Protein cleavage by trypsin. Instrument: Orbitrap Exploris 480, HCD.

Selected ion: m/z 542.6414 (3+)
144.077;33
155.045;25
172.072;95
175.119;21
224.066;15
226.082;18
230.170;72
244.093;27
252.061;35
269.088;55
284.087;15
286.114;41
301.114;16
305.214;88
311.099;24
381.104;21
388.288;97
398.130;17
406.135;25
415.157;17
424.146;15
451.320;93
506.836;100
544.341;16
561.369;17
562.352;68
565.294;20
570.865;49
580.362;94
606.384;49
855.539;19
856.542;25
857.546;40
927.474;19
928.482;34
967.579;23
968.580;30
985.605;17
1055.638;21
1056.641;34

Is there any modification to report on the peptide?
Yes. The peptide carries the following: a TMTpro tag on K7 and a TMTpro tag on K9.

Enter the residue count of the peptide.
The peptide is 9 residues long.

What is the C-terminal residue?
It is lysine (K).

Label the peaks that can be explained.
* 144.077 = a2
* 155.045 = b2-NH3
* 172.072 = b2
* 226.082 = internal NE-H2O
* 244.093 = internal NE
* 269.088 = b3-NH3
* 286.114 = b3
* 301.114 = internal GNE
* 305.214 = tag ion
* 398.130 = b4-NH3
* 415.157 = b4
* 451.320 = y1
* 506.836 = y3++
* 561.369 = internal QK(tmtpro)
* 562.352 = y2-H2O
* 570.865 = y4++
* 580.362 = y2
* 606.384 = y5++

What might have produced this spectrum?
  NGNEAQK(tmtpro)EK(tmtpro) - very high